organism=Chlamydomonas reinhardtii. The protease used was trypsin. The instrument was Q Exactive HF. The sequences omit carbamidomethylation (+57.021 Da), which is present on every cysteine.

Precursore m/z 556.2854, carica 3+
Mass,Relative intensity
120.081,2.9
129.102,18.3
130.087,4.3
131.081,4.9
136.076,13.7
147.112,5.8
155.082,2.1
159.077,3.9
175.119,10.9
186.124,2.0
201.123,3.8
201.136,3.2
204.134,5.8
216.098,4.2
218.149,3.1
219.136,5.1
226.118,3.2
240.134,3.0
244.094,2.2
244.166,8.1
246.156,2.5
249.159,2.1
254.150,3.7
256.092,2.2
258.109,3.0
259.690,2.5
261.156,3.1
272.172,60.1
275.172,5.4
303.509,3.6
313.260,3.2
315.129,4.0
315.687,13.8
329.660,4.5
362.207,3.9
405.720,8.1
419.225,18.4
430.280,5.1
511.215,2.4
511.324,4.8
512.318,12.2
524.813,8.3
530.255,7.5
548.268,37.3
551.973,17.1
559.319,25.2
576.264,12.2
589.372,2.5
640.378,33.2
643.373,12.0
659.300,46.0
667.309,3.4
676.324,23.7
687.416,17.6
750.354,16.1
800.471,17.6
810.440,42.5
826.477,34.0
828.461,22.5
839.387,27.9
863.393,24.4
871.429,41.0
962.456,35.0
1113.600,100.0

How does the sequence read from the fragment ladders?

From precursor m/z 556.2854 and charge 3+, the neutral mass comes to 1665.834 Da.

Stepping through the y ions from the C-terminus, beginning from water plus a proton (19.018):
y1 147.112: +128.094 = K
y2 204.134: +57.022 = G
y3 275.172: +71.038 = A
y4 362.207: +87.035 = S
y5 419.225: +57.018 = G
y6 548.268: +129.043 = E
y7 676.324: +128.056 = Q
y8 839.387: +163.063 = Y
How far from the last y ion to MH+? 827.45 = an unassigned stretch

b ions: N-terminus first, starting mass one proton (1.007):
b ion 512.318: +511.311 = an unassigned stretch
b ion 640.378: +128.060 = Q
b ion 828.461: +188.083 = maybe S + T; order not shown

That gives <511.311>Q<188.083>YQEGSAGK; these steps do not settle the rest.

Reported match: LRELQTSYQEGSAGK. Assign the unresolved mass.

Gap 511.311 -> LREL (511.312)
Gap 188.083 -> TS (188.080)
The whole peptide comes to 1665.832 Da, against 1665.834 measured.

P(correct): 99%
Matched peaks: 129.10 y1-H2O, 130.09 y1-NH3, 136.08 immonium Y, 147.11 y1, 186.12 y2-H2O, 204.13 y2, 216.10 internal GSA, 275.17 y3, 315.13 internal QEG, 329.66 y7-H2O++, 362.21 y4, 405.72 b7-H2O++, 419.23 y5, 512.32 b4, 530.26 y6-H2O, 548.27 y6, 640.38 b5, 659.30 y7-NH3, 676.32 y7, 810.44 b7-H2O, 828.46 b7, 839.39 y8